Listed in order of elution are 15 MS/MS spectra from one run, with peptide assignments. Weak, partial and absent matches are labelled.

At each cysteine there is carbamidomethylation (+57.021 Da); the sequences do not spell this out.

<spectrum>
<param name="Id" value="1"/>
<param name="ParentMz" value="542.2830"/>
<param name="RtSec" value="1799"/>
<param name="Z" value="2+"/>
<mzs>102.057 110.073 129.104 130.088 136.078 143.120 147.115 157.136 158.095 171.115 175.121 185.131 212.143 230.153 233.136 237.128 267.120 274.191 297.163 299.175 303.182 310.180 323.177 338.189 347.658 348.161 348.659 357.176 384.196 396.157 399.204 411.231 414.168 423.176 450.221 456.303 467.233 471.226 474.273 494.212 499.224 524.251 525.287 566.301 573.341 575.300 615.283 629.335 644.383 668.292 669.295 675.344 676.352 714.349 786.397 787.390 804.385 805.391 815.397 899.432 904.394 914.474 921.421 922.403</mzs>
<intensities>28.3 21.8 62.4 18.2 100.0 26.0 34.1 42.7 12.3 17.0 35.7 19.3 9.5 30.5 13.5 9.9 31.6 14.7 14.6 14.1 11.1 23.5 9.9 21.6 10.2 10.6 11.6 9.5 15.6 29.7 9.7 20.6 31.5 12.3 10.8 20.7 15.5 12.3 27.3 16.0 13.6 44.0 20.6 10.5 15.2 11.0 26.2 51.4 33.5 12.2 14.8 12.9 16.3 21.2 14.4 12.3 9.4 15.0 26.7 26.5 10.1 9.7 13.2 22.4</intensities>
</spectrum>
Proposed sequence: ALNAVTDHDK (prob. 99%)
Calculated mass: 1082.5356 Da
Precursor mass error: +14.6 ppm
Precursor neutral mass: 1082.551 Da
Order taken from the database: A1-L2, T6-D7, H8-D9
Assigned peaks:
- 110.073: immonium H
- 129.104: y1-H2O
- 130.088: y1-NH3
- 147.115: y1
- 157.136: a2
- 185.131: b2
- 299.175: b3
- 384.196: y7-H2O²⁺
- 399.204: y3
- 450.221: y8²⁺
- 615.283: y5
- 714.349: y6
- 805.391: b8-NH3
- 899.432: y8

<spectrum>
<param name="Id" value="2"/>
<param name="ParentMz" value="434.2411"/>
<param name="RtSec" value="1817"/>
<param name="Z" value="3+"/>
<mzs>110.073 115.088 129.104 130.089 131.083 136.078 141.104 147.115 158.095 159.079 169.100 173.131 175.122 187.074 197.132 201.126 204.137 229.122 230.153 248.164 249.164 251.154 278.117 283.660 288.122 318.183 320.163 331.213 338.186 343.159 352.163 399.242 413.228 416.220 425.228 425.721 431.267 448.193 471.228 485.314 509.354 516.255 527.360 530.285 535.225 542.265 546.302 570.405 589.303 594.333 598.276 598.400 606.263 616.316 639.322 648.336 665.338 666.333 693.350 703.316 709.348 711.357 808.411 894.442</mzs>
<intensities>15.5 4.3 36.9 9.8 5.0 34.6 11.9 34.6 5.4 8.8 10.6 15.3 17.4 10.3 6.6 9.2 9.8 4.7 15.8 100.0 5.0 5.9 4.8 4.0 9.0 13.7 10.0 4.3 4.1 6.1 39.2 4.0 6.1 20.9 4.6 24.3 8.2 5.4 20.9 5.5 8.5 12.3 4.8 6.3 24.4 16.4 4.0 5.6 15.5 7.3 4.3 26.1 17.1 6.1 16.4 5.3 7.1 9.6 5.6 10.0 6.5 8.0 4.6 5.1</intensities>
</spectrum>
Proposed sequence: KVVISAPASGD(-h2o)M(ox)K (prob. 75%); else KVVISAPAS(-h2o)GDM(ox)K (prob. 10%)
Precursor neutral mass: 1299.701 Da
Assigned peaks, taking the likeliest candidate:
- 129.104: y1-H2O
- 130.089: y1-NH3
- 147.115: y1
- 230.153: y2-CH4SO
- 320.163: y7-CH4SO²⁺
- 343.159: y7-H2O²⁺
- 352.163: y7²⁺
- 448.193: y4
- 471.228: y5-CH4SO
- 509.354: b5-H2O
- 527.360: b5
- 535.225: y5
- 542.265: y6-CH4SO
- 570.405: a6
- 598.400: b6
- 606.263: y6
- 639.322: y7-CH4SO
- 703.316: y7

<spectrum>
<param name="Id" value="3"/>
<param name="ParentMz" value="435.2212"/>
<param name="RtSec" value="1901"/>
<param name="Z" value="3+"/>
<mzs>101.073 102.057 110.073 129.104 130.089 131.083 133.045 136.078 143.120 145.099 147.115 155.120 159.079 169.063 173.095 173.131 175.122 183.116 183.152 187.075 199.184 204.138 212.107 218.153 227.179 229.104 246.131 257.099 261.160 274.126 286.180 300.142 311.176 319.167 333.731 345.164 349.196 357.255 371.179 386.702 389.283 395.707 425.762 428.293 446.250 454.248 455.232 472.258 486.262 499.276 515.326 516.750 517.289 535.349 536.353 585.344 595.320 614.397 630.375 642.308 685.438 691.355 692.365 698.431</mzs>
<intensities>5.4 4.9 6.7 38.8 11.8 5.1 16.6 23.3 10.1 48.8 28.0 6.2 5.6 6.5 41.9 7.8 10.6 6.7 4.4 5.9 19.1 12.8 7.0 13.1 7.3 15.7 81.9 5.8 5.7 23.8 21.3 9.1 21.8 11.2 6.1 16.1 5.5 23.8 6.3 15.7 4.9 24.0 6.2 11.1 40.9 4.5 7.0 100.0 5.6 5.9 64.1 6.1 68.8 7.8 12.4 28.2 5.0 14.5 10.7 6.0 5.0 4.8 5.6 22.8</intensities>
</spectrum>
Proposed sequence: ASLHNADYIN(deam)GK (prob. 85%)
Calculated mass: 1302.6204 Da
Precursor mass error: +16.3 ppm
Precursor neutral mass: 1302.642 Da
Order taken from the database: A1-S2, H4-D7, Y8-I9
Assigned peaks:
- 110.073: immonium H
- 129.104: y1-H2O
- 130.089: y1-NH3
- 131.083: a2
- 136.078: immonium Y
- 147.115: y1
- 159.079: b2
- 204.138: y2
- 319.167: y3
- 516.750: y9²⁺
- 595.320: y5

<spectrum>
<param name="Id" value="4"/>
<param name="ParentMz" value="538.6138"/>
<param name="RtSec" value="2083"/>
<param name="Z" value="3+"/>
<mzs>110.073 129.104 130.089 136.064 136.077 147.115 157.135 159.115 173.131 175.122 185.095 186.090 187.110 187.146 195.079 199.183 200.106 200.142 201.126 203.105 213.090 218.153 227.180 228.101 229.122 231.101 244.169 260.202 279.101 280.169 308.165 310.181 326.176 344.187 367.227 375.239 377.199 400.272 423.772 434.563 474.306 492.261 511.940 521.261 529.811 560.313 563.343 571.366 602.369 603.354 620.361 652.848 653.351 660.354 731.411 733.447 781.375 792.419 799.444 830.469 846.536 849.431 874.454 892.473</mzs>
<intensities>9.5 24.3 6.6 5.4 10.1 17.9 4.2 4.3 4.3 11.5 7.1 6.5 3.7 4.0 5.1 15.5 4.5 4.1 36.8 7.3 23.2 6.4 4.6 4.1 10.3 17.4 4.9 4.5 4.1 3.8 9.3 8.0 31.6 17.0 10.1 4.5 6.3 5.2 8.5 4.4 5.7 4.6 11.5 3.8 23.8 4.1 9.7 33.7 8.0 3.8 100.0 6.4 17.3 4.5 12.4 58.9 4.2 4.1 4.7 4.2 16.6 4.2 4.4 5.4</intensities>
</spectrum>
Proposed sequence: VMHEVGQNM(ox)PVSLR as its M+1 isotope (prob. 70%)
Precursor neutral mass: 1612.820 Da (M+1 peak)
Assigned peaks:
- 110.073: immonium H
- 175.122: y1
- 375.239: y3
- 474.306: y4
- 571.366: y5
- 781.375: b7

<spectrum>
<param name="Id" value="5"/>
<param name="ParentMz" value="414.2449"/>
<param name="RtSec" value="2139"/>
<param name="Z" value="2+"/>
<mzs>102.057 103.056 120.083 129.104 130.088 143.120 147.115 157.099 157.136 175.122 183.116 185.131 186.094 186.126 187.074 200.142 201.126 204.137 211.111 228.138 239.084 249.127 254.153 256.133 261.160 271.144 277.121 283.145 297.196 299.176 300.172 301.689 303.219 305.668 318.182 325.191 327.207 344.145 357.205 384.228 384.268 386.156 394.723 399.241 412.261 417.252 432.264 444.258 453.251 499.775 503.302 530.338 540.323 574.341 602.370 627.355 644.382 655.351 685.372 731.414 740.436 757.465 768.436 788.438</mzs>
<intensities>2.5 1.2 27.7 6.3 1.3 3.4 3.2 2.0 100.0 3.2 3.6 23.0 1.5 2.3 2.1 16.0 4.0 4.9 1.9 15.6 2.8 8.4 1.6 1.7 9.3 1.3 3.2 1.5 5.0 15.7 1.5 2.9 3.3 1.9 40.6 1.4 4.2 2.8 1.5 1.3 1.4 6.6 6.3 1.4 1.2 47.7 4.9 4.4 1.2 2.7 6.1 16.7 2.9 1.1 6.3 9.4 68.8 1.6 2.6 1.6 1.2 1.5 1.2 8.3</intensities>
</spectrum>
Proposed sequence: none found
Precursor neutral mass: 826.475 Da

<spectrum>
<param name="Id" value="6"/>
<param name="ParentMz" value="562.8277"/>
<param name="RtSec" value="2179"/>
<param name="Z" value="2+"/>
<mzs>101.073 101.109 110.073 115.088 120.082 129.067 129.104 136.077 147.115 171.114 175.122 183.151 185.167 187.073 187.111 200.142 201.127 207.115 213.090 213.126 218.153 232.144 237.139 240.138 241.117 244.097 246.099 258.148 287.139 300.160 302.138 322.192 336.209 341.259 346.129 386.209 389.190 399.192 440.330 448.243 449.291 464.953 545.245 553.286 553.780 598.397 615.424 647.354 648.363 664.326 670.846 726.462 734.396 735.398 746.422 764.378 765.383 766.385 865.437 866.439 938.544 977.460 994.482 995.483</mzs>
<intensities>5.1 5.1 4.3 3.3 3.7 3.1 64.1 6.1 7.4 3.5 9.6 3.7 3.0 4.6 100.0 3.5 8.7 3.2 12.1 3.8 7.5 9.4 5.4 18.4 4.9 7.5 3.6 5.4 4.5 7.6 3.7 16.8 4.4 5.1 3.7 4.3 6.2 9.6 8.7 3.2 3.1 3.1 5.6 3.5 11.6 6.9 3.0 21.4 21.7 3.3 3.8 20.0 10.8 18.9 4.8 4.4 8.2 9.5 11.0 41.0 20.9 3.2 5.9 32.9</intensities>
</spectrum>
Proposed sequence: KLVVSAQPDPA (prob. 99%)
Calculated mass: 1123.6237 Da
Precursor mass error: +15.2 ppm
Precursor neutral mass: 1123.641 Da
Order taken from the database: K1-V3, S5-A6, P10-A11
Assigned peaks:
- 101.073: immonium Q
- 101.109: a1
- 187.111: y2
- 240.138: VSA-H2O internal
- 258.148: VSA internal
- 287.139: SAQ internal
- 302.138: y3
- 341.259: b3
- 386.209: VSAQ internal
- 399.192: y4
- 440.330: b4
- 598.397: b6
- 726.462: b7
- 766.385: y8-H2O
- 866.439: y9-NH3
- 938.544: b9

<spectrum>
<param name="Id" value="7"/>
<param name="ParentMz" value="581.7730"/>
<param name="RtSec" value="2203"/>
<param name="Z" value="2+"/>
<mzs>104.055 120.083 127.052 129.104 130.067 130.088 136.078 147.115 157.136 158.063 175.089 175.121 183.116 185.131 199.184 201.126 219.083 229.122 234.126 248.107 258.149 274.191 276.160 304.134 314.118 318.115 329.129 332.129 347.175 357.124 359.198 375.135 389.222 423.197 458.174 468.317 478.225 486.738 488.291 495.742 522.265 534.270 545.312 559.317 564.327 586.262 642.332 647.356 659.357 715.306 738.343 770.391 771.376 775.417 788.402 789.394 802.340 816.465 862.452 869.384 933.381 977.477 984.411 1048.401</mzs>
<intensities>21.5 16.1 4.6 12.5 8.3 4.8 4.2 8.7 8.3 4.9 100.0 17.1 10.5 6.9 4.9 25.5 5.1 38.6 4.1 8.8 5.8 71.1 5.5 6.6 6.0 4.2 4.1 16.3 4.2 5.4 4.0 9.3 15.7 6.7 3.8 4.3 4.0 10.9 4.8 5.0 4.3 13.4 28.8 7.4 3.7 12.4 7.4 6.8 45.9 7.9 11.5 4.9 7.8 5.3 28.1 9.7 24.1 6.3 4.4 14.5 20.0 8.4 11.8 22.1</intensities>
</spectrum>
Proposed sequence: GDW(ox)ENGVDVR (prob. 90%)
Calculated mass: 1161.5051 Da
Precursor mass error: +22.7 ppm
Precursor neutral mass: 1161.531 Da
Order taken from the database: G1-D2
Assigned peaks:
- 175.121: y1
- 274.191: y2
- 357.124: b3-H2O
- 375.135: b3
- 389.222: y3
- 486.738: y8-H2O²⁺
- 488.291: y4
- 495.742: y8²⁺
- 545.312: y5
- 642.332: y6-NH3
- 659.357: y6
- 770.391: y7-H2O
- 771.376: y7-NH3
- 788.402: y7

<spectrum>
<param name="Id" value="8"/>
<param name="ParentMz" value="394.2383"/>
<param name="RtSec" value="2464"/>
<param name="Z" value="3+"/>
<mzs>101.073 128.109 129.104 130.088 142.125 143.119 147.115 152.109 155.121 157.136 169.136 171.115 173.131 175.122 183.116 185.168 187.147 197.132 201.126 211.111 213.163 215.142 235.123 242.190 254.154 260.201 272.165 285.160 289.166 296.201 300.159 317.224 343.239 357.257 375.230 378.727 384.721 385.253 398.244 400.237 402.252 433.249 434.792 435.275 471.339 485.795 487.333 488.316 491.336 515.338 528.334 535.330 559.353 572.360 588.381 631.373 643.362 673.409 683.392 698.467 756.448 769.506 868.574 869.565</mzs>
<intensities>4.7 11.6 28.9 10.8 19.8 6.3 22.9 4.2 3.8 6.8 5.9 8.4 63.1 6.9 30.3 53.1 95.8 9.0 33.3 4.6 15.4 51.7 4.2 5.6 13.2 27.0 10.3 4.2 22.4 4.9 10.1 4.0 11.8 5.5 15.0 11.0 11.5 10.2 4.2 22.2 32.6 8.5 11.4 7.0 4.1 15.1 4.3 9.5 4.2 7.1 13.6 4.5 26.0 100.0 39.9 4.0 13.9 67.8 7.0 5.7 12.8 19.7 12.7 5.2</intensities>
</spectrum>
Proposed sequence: VITPHLEEIK as its M+2 isotope (prob. 90%)
Calculated mass: 1177.6707 Da
Precursor neutral mass: 1179.693 Da (M+2 peak)
Order taken from the database: V1-I2, L6-E8
Assigned peaks:
- 129.104: y1-H2O
- 130.088: y1-NH3
- 147.115: y1
- 185.168: a2
- 213.163: b2
- 242.190: y2-H2O
- 260.201: y2
- 289.166: y7³⁺
- 296.201: b3-H2O
- 384.721: y6²⁺
- 433.249: y7²⁺
- 631.373: y5

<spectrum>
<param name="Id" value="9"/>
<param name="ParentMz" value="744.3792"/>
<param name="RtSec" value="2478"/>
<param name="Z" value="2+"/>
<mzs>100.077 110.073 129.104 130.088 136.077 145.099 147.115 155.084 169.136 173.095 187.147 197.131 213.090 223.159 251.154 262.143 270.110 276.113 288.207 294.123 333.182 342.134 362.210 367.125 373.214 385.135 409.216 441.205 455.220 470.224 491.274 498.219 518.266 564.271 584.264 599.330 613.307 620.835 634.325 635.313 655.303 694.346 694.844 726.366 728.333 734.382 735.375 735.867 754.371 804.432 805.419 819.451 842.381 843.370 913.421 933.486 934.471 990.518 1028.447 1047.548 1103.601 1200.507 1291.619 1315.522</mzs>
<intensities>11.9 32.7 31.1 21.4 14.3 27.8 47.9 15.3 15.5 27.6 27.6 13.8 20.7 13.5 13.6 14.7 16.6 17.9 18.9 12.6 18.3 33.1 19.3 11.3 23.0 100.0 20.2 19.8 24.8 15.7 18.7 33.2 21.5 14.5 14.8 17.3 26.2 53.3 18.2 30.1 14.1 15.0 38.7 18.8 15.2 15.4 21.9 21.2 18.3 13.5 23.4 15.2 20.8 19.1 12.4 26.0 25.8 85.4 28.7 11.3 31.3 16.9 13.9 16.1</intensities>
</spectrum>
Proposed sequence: VPDELEAVASN(deam)NTK (prob. 95%)
Calculated mass: 1486.7151 Da
Precursor mass error: +19.3 ppm
Precursor neutral mass: 1486.744 Da
Order taken from the database: D3-E4, S10-N11, N12-T13
Assigned peaks:
- 129.104: y1-H2O
- 130.088: y1-NH3
- 147.115: y1
- 169.136: a2
- 197.131: b2
- 362.210: y3
- 441.205: b4
- 564.271: y5
- 635.313: y6
- 694.844: y13²⁺
- 734.382: y7
- 735.375: parent-H2O²⁺
- 735.867: parent-NH3²⁺
- 754.371: b7
- 805.419: y8
- 934.471: y9
- 1047.548: y10
- 1291.619: y12

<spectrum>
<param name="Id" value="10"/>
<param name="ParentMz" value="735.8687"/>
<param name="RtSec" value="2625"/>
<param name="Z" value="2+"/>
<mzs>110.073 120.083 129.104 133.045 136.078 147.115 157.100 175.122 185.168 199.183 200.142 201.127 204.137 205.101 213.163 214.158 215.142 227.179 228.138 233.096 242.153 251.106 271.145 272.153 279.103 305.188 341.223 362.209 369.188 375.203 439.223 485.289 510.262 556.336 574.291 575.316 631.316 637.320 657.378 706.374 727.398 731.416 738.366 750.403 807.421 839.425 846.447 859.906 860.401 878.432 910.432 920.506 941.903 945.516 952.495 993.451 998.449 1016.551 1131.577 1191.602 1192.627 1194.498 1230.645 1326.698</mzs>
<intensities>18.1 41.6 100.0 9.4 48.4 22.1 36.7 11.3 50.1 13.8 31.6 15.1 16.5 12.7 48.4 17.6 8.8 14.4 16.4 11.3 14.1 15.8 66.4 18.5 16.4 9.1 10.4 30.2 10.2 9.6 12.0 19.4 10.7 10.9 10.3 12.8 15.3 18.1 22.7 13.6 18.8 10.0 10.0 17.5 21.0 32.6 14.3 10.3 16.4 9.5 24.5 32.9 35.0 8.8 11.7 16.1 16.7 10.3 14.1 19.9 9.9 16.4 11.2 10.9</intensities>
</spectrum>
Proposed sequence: YDN(deam)GVLTSTEEIK as its M+1 isotope (prob. 75%)
Precursor neutral mass: 1469.723 Da (M+1 peak)
Assigned peaks:
- 129.104: y1-H2O
- 136.078: immonium Y
- 147.115: y1
- 251.106: a2
- 279.103: b2
- 706.374: y6
- 807.421: y7
- 920.506: y8

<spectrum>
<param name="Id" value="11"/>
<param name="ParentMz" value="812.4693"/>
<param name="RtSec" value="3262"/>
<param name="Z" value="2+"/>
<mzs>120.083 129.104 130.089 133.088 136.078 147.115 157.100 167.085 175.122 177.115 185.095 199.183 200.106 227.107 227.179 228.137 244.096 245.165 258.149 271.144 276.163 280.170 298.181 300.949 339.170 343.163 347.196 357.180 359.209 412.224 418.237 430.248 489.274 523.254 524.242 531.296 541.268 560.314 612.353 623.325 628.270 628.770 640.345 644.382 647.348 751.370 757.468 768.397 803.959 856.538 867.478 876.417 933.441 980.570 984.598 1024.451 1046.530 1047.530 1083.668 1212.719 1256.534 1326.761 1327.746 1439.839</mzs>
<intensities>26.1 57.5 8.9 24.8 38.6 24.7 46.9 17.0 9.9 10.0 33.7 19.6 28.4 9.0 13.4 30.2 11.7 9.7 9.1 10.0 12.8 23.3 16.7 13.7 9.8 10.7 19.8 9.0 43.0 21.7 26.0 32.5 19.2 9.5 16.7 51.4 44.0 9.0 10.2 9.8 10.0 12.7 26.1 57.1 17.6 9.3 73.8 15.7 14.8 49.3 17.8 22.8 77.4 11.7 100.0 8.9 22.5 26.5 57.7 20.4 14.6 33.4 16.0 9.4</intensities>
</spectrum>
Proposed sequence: PSLNEVQVIITAPSR (prob. 99%)
Calculated mass: 1622.8992 Da
Precursor mass error: +15.3 ppm
Precursor neutral mass: 1622.924 Da
Order taken from the database: P1-S2, P13-S14
Assigned peaks:
- 157.100: a2
- 167.085: b2-H2O
- 175.122: y1
- 185.095: b2
- 199.183: II-CO internal
- 227.179: II internal
- 228.137: LN internal
- 244.096: NE internal
- 280.170: b3-H2O
- 298.181: b3
- 339.170: LNE-H2O internal
- 357.180: LNE internal
- 359.209: y3
- 412.224: b4
- 430.248: y4
- 523.254: b5-H2O
- 524.242: b5-NH3
- 531.296: y5
- 541.268: b5
- 640.345: b6
- 644.382: y6
- 751.370: b7-NH3
- 757.468: y7
- 768.397: b7
- 803.959: parent-NH3²⁺
- 856.538: y8
- 867.478: b8
- 984.598: y9
- 1083.668: y10
- 1212.719: y11
- 1326.761: y12
- 1439.839: y13

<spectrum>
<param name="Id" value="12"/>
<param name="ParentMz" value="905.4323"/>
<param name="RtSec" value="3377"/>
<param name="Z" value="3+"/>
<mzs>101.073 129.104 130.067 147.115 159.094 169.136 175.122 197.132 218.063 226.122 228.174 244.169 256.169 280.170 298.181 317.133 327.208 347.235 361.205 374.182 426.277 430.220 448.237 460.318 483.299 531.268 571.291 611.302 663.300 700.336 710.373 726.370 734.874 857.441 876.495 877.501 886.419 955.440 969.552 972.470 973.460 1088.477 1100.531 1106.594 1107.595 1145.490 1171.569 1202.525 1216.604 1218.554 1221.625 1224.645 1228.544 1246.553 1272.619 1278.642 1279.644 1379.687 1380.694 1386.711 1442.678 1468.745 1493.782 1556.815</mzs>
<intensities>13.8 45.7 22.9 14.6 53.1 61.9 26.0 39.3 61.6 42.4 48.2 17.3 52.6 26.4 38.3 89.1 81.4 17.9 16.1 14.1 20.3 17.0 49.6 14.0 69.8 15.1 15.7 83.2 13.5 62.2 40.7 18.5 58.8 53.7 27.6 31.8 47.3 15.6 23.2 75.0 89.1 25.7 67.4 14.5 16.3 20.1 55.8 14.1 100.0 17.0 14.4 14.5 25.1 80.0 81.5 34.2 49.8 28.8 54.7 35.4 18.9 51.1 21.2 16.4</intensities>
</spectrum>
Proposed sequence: IRDDAEWSN(deam)GTPVTAQDFVYSWR (prob. 98%)
Calculated mass: 2713.2409 Da
Precursor mass error: +12.6 ppm
Precursor neutral mass: 2713.275 Da
Order taken from the database: I1-A5, G10-T11, P12-V13
Assigned peaks:
- 101.073: immonium Q
- 159.094: immonium W
- 169.136: PV-CO internal
- 175.122: y1
- 197.132: PV internal
- 280.170: TPV-H2O internal
- 298.181: TPV internal
- 361.205: y2
- 448.237: y3
- 571.291: b5
- 611.302: y4
- 663.300: b12-H2O²⁺
- 700.336: b6
- 710.373: y5
- 734.874: y12²⁺
- 857.441: y6
- 886.419: b7
- 955.440: b8-H2O
- 972.470: y7
- 973.460: b8
- 1088.477: b9
- 1100.531: y8
- 1171.569: y9
- 1218.554: a11
- 1228.544: b11-H2O
- 1246.553: b11
- 1272.619: y10
- 1442.678: b13
- 1468.745: y12

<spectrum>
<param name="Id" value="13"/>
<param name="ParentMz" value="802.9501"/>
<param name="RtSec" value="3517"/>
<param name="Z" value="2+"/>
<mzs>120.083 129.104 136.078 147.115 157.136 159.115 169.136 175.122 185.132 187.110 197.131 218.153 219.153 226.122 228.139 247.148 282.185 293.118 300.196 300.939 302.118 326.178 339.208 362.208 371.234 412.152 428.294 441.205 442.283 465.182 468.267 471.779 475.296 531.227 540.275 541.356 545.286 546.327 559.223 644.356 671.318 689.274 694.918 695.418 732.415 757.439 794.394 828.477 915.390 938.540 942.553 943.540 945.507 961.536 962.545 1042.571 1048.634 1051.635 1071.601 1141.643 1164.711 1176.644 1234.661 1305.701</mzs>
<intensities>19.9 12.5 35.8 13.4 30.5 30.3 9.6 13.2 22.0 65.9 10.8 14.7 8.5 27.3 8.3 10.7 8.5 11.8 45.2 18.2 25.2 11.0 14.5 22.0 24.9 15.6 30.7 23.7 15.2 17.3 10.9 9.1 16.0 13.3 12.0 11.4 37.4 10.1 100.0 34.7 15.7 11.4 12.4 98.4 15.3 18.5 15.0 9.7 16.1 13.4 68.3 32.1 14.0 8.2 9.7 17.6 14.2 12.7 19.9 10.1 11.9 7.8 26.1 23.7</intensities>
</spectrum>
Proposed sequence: SVIAYEPIWAIGTGK (prob. 70%); else SVLAYEPIWAIGTGK (prob. 30%)
Precursor neutral mass: 1603.886 Da
Assigned peaks, taking the likeliest candidate:
- 129.104: y1-H2O
- 136.078: immonium Y
- 147.115: y1
- 159.115: a2
- 187.110: b2
- 282.185: b3-H2O
- 300.196: b3
- 362.208: y4
- 371.234: b4
- 468.267: PIWA internal
- 471.779: y9²⁺
- 475.296: y5
- 546.327: y6
- 644.356: y12-H2O²⁺
- 732.415: y7
- 828.477: y8-NH3
- 942.553: y9
- 1071.601: y10
- 1234.661: y11
- 1305.701: y12

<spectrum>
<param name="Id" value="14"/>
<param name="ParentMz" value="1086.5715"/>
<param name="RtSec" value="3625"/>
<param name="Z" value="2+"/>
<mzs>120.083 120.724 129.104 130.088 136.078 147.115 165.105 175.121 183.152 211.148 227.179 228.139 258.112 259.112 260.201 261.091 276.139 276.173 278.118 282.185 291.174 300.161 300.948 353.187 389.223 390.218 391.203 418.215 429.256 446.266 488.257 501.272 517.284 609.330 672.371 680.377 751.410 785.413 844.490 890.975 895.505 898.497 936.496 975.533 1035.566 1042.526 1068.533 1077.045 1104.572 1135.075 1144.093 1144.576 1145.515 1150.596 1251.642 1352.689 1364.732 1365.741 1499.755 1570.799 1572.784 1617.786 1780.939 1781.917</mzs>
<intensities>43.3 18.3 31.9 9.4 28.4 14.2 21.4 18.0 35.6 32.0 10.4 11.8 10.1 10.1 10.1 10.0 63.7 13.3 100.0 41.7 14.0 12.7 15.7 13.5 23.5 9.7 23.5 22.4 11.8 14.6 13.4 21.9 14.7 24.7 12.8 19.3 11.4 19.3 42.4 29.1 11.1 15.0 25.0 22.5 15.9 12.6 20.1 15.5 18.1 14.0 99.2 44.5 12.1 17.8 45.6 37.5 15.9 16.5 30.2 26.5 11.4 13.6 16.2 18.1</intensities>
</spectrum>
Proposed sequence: YNLPIAFTTDVNAAAYGELK as its M+1 isotope (prob. 99%)
Calculated mass: 2170.0946 Da
Precursor neutral mass: 2171.128 Da (M+1 peak)
Order taken from the database: Y1-N2, N12-A13, G17-E18
Assigned peaks:
- 120.083: immonium F
- 129.104: y1-H2O
- 130.088: y1-NH3
- 136.078: immonium Y
- 147.115: y1
- 260.201: y2
- 261.091: b2-NH3
- 278.118: b2
- 282.185: PIA internal
- 300.161: GEL internal
- 391.203: b3
- 429.256: PIAF internal
- 446.266: y4
- 488.257: b4
- 609.330: y5
- 680.377: y6
- 751.410: y7
- 890.975: y17²⁺
- 936.496: y9
- 1035.566: y10
- 1150.596: y11
- 1251.642: y12
- 1352.689: y13
- 1499.755: y14
- 1570.799: y15
- 1780.939: y17

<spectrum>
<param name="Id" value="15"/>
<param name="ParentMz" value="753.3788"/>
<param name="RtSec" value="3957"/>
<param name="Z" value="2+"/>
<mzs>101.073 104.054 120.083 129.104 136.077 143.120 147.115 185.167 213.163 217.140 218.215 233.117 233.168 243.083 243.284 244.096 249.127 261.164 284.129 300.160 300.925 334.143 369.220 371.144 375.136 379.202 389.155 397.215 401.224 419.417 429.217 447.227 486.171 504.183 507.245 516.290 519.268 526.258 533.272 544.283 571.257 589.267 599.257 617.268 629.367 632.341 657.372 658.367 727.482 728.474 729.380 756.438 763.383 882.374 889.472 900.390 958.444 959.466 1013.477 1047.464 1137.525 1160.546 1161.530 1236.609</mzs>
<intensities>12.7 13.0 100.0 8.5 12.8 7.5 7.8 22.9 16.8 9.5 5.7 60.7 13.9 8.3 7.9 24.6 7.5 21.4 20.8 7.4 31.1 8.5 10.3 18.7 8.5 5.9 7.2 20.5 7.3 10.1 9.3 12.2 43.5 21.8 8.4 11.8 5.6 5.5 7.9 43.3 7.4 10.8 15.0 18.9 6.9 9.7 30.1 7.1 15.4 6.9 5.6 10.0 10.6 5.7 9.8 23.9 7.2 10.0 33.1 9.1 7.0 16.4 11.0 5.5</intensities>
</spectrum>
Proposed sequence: EMQDIPDALFIVD (prob. 99%)
Calculated mass: 1504.7119 Da
Precursor mass error: +20.6 ppm
Precursor neutral mass: 1504.743 Da
Order taken from the database: E1-Q3, P6-A8, V12-D13
Assigned peaks:
- 101.073: immonium Q
- 104.054: immonium M
- 120.083: immonium F
- 185.167: IV-CO internal
- 213.163: IV internal
- 233.117: y2
- 233.168: LF-CO internal
- 243.083: b2-H2O
- 244.096: QD internal
- 261.164: LF internal
- 284.129: PDA internal
- 300.160: DAL internal
- 371.144: b3-H2O
- 375.136: MQD internal
- 389.155: b3
- 397.215: IPDA internal
- 447.227: DALF internal
- 486.171: b4-H2O
- 504.183: b4
- 544.283: PDALF internal
- 599.257: b5-H2O
- 617.268: b5
- 657.372: PDALFI internal
- 882.374: b8-H2O
- 889.472: y8
- 900.390: b8
- 1013.477: b9
- 1160.546: b10

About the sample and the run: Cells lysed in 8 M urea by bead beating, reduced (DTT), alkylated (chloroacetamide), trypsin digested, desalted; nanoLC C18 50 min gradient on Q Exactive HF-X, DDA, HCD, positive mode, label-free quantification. Experimental condition: material: bacterial cells; medium: meat simulation medium; time: exponential growth phase. The peptides result from digestion with trypsin. Acquired on Q Exactive HF-X with HCD.